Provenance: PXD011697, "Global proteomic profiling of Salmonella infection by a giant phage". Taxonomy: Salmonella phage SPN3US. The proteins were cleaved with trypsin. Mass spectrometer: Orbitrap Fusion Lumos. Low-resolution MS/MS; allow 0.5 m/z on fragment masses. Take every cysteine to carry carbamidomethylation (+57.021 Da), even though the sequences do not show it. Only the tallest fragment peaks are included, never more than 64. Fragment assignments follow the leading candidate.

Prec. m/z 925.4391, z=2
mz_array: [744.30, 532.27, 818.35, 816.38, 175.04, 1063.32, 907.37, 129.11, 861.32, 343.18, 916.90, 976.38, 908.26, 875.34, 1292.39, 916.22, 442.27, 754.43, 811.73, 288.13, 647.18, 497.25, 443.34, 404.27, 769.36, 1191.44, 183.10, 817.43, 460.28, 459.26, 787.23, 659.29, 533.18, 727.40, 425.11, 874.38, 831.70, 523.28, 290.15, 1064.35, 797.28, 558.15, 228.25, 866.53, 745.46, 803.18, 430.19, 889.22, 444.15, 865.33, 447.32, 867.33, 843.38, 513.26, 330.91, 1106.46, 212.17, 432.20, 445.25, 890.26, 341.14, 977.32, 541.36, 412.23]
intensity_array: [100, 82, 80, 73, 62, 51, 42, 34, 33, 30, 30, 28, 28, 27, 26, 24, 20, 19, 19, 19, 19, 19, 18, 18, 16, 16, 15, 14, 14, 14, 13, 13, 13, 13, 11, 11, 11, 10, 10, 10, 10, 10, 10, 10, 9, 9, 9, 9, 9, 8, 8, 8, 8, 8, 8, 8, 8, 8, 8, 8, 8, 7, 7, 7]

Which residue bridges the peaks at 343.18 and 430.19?
The peaks are 87.01 apart, matching serine (S) with residue mass 87.03.

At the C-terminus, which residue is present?
Arginine, i.e. R.

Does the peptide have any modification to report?
No reportable modification.

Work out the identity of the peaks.
- 175.04: y1+
- 228.25: b2+
- 290.15: y2+
- 343.18: b3+
- 404.27: y3+
- 412.23: b4-H2O+
- 430.19: b4+
- 523.28: y9-H2O++
- 532.27: y4+
- 533.18: y4+ M+1
- 541.36: b5-NH3+
- 558.15: b5+
- 647.18: y5+
- 659.29: b6+
- 744.30: y6+
- 745.46: y6+ M+1
- 754.43: y13++
- 769.36: b7-H2O+
- 787.23: b7+
- 811.73: y14++
- 861.32: y15++
- 874.38: b8+
- 875.34: y7+
- 916.22: precursor-H2O++
- 976.38: y8+
- 977.32: y8+ M+1
- 1063.32: y9+
- 1064.35: y9+ M+1
- 1106.46: b10+
- 1191.44: y10+
- 1292.39: y11+

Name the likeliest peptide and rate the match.
KVDSQTQSTMPDKNDR
P(correct): 99%

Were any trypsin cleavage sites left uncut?
2 (after K1 and K13).

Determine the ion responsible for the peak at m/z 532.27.
m/z 532.27 corresponds to y4+, i.e. the last 4 residues (KNDR), charge 1+.